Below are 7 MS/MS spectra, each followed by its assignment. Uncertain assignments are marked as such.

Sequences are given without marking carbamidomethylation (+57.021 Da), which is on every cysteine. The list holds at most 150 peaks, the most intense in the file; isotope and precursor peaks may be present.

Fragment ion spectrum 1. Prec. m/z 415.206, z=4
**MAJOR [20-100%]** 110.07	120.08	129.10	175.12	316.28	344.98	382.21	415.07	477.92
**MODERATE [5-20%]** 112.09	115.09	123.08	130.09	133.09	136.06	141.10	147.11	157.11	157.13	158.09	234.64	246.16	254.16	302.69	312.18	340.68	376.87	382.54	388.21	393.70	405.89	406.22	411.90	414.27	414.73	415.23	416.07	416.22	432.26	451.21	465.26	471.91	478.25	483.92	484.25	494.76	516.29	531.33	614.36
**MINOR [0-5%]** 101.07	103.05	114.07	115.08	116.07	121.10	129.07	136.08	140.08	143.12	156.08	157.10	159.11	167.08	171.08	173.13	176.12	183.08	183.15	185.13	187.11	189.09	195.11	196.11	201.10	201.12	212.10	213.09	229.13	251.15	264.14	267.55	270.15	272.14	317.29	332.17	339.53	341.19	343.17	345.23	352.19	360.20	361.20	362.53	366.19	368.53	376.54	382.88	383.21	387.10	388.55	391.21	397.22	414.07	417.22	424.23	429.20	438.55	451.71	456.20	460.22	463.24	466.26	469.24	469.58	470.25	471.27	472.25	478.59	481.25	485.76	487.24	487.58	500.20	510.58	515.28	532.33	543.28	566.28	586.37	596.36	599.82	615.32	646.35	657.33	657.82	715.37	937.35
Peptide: KT[+79.9663]DSTRRSDVSVAR
Confidence in the match: uncertain
Other contenders: KTDSTRRS[+79.9663]DVSVAR (outside chance); KTDS[+79.9663]TRRSDVSVAR (outside chance); KTDST[+79.9663]RRSDVSVAR (outside chance)
Same sequence; the site is what is uncertain.
Peak labels for the leading candidate: 112.09 immonium R-NH3 | 157.11 y1-H2O | 158.09 y1-NH3 | 175.12 y1 | 176.12 y1 M+1 | 229.13 y2-NH3 | 246.16 y2 | 345.23 y3 | 411.90 y11^3+ | 432.26 y4 | 510.58 y13^3+ | 531.33 y5 | 532.33 y5 M+1 | 646.35 y6 | 715.37 y7-H2O

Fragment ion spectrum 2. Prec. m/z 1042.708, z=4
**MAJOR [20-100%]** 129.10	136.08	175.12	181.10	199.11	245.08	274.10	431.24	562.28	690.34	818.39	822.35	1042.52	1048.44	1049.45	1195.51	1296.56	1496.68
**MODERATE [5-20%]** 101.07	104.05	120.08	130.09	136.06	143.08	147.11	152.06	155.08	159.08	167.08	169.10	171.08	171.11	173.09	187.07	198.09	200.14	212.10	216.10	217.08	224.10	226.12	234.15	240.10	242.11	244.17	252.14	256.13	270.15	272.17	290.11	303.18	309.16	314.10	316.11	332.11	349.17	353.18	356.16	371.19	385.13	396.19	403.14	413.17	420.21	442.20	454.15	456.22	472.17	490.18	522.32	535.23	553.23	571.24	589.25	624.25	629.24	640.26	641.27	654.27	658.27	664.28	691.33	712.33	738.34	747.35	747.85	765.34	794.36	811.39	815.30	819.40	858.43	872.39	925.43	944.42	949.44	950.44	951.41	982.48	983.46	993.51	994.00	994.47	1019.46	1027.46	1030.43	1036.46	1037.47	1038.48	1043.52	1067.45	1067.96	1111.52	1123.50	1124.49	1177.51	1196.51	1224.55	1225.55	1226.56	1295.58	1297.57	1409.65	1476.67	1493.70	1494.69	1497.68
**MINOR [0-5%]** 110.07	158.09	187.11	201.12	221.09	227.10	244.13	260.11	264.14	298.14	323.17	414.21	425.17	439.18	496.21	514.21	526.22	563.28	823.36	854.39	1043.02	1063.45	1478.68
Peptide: unassigned

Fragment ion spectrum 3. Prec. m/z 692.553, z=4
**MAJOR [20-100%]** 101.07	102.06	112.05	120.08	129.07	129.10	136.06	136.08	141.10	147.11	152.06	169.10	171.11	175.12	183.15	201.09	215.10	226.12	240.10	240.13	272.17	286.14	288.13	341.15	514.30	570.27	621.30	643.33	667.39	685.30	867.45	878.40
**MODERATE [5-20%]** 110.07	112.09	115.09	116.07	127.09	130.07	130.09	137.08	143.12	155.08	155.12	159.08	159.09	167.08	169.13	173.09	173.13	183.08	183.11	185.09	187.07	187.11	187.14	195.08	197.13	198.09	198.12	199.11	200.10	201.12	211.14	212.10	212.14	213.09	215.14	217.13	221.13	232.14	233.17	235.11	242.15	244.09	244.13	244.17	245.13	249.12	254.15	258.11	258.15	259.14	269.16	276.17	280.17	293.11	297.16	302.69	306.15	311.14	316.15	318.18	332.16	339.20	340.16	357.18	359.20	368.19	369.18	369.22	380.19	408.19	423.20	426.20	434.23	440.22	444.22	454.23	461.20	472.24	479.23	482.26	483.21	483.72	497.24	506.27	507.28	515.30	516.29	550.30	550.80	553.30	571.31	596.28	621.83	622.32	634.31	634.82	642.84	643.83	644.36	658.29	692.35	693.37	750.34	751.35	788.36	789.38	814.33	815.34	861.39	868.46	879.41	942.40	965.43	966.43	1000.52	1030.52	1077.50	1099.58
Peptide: unassigned

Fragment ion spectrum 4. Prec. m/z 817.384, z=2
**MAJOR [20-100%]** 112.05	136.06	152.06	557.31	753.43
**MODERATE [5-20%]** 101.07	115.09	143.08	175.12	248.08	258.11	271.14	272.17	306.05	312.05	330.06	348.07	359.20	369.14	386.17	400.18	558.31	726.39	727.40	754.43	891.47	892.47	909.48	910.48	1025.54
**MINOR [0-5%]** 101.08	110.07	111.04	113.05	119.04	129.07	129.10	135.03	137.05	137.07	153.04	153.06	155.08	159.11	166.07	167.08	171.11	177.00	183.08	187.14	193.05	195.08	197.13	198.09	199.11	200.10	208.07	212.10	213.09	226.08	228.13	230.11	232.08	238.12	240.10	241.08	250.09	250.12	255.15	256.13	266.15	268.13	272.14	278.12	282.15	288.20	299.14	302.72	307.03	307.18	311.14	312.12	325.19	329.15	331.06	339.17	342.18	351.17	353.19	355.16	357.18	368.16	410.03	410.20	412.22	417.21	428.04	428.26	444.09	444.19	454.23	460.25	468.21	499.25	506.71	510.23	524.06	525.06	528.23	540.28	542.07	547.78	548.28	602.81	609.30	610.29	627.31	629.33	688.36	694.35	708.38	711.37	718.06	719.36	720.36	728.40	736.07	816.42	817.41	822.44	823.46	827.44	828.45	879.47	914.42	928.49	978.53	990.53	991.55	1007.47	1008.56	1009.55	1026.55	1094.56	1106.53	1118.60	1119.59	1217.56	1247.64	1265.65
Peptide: AAQEQVSS[+79.9663]PVPTSPR
Confidence in the match: favoured
Other contenders: AAQEQVS[+79.9663]SPVPTSPR (outside chance)
Same sequence; the site is what is uncertain.
Peak labels for the leading candidate: 101.07 immonium Q | 115.09 a2 | 143.08 b2 | 175.12 y1 | 255.15 y2-NH3 | 271.14 b3 | 272.14 b3 M+1 | 272.17 y2 | 311.14 AQE-H2O internal | 329.15 AQE internal | 339.17 EQV-H2O internal | 342.18 y3-NH3 | 357.18 EQV internal | 359.20 y3 | 368.16 QEQ-H2O internal | 386.17 QEQ internal | 400.18 b4 | 460.25 y4 | 510.23 b5-H2O | 528.23 b5 | 540.28 y5-NH3 | 557.31 y5 | 558.31 y5 M+1 | 609.30 b6-H2O | 610.29 b6-NH3 | 627.31 b6 | 753.43 y7 | 754.43 y7 M+1 | 822.44 y8-H3PO4 | 823.46 y8-H3PO4 M+1 | 909.48 y9-H3PO4 | 910.48 y9-H3PO4 M+1 | 1007.47 y9 | 1008.56 y10-H3PO4 | 1009.55 y10-H3PO4 M+1 | 1106.53 y10 | 1217.56 y11-NH3 | 1265.65 y12-H3PO4

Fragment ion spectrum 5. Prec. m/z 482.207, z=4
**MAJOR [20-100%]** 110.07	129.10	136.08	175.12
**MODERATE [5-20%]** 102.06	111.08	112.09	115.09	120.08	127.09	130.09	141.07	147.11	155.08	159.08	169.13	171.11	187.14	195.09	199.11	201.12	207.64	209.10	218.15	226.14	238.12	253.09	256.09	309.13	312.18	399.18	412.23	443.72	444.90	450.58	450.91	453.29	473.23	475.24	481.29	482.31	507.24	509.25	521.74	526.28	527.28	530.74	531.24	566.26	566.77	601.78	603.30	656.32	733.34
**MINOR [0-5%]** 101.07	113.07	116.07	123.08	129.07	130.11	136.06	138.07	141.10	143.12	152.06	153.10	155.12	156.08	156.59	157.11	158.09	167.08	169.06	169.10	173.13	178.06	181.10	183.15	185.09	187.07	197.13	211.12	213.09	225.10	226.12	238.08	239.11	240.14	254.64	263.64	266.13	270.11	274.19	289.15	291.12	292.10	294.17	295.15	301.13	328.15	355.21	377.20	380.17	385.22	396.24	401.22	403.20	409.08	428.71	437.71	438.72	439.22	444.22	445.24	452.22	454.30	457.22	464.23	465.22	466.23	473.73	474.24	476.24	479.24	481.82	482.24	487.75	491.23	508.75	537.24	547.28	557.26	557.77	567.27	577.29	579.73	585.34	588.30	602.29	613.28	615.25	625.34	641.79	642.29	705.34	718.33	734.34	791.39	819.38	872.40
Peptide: ARVS[+79.9663]MEYHGPDGAYHR
Confidence in the match: secure
Chemical formula: C79H117N26O27PS; Calculated mass: 1924.8040 Da; Bonds covered: 6 of 15; Order taken from the database: A1-H8, G9-P10, G12-A13
Peak labels: 102.06 immonium E | 110.07 immonium H | 111.08 immonium H M+1 | 112.09 immonium R-NH3 | 136.08 immonium Y | 156.59 y2^2+ | 157.11 y1-H2O | 158.09 y1-NH3 | 175.12 y1 | 211.12 b2-NH3 | 238.12 y3^2+ | 270.11 GPD internal | 294.17 y2-H2O | 295.15 y2-NH3 | 312.18 y2 | 396.24 b4-H3PO4 | 399.18 y7-H2O^2+ | 475.24 y3 | 476.24 y3 M+1 | 507.24 b9-H3PO4^2+ | 603.30 y5 | 613.28 b11-H3PO4^2+ | 641.79 b12-H3PO4^2+ | 642.29 b12-H3PO4^2+ M+1 | 656.32 b6-H3PO4 | 718.33 y6 | 819.38 b7-H3PO4 | 872.40 y8

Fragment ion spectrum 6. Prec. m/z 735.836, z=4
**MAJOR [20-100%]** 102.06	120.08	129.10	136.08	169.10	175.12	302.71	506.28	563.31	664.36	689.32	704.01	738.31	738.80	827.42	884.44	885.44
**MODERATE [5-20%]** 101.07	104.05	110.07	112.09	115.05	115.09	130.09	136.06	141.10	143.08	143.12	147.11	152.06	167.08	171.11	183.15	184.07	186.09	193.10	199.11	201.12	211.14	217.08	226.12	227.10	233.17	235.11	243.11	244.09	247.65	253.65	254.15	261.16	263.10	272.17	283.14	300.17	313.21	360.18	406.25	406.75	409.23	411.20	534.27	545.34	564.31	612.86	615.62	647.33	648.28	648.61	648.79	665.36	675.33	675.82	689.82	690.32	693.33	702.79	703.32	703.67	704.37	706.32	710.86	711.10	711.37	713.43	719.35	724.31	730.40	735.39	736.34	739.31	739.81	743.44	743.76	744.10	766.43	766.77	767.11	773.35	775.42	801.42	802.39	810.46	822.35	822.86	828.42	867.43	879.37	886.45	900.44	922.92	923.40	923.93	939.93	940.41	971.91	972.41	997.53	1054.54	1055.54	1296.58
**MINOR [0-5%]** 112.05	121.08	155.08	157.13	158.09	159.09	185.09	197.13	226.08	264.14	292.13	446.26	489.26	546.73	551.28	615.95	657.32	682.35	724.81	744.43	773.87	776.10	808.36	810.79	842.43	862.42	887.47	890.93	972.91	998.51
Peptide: no peptide assigned

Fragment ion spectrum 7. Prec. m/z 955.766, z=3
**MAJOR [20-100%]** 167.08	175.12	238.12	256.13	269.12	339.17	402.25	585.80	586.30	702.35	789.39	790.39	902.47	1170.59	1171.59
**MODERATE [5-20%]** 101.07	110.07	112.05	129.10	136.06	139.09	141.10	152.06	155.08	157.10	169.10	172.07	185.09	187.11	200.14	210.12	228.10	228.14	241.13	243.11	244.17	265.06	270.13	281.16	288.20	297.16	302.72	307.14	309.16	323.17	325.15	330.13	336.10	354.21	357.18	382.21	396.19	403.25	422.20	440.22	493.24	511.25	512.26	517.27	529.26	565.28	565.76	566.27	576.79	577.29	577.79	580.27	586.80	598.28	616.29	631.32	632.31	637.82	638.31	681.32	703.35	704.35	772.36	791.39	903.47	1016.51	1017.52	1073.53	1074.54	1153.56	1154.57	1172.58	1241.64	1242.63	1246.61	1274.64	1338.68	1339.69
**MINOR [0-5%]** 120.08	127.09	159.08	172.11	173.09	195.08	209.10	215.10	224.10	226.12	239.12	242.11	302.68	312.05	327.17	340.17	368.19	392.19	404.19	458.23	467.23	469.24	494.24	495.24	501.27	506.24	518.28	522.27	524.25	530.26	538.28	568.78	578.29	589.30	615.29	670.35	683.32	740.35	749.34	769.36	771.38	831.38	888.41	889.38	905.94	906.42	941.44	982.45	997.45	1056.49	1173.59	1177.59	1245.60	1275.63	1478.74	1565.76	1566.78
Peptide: unidentified

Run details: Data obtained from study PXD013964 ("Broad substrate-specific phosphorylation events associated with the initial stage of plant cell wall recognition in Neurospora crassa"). The material is from Neurospora crassa. Mycelia lysed, reduced, alkylated, trypsin digested, C18 desalted; 200 µg peptides enriched for phosphopeptides by Fe3+-NTA IMAC; label-free LC-MS/MS on Q Exactive (HF) for global and phospho-proteome.